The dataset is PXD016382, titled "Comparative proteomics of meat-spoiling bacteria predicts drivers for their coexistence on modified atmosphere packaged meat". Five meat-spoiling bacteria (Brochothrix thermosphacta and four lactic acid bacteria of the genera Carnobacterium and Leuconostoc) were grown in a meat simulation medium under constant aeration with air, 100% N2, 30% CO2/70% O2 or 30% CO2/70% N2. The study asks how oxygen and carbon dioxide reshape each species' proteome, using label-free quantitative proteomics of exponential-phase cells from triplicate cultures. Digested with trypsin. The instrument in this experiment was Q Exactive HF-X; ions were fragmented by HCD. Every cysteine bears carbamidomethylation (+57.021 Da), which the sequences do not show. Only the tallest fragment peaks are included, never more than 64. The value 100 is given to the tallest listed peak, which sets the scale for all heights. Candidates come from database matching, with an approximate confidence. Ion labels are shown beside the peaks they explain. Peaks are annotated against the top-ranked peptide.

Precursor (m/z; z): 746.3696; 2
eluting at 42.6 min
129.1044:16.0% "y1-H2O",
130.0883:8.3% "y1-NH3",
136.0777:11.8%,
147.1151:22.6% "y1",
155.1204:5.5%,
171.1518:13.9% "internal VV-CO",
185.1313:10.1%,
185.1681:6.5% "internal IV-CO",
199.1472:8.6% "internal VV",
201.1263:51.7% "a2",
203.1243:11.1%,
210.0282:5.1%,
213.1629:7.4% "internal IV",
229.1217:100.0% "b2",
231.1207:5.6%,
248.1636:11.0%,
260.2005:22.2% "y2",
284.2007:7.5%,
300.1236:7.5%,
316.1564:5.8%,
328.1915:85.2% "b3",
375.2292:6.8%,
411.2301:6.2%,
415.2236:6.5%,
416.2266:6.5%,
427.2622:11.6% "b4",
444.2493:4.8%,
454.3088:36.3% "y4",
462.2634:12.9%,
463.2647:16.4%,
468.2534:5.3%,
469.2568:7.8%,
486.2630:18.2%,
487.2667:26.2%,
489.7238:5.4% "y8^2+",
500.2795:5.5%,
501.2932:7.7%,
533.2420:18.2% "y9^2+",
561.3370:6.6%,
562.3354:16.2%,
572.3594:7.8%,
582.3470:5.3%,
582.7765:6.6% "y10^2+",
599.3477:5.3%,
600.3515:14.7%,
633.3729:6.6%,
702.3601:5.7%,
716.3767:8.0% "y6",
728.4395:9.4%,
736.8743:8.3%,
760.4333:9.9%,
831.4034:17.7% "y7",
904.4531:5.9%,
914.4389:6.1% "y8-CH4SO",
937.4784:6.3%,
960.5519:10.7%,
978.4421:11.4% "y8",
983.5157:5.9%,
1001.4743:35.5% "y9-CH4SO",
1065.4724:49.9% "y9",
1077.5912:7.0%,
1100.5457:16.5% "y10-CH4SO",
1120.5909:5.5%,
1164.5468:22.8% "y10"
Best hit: DIVVSM(ox)DDM(ox)PPLK
How sure: high, 99%
Modifications: oxidation on M6 and oxidation on M9 | Formula: C63H106N14O23S2 | Precursor mass error: +16.7 ppm | Explained intensity: 63% | Cleavages seen: 9 of 12 | From protein: DNA-binding protein (BTBSAS_100025, A0A291BV87) | Location: 104-116 | Measured neutral mass: 1490.725 Da | Stretches of unproven order: D1-I2, D8-M9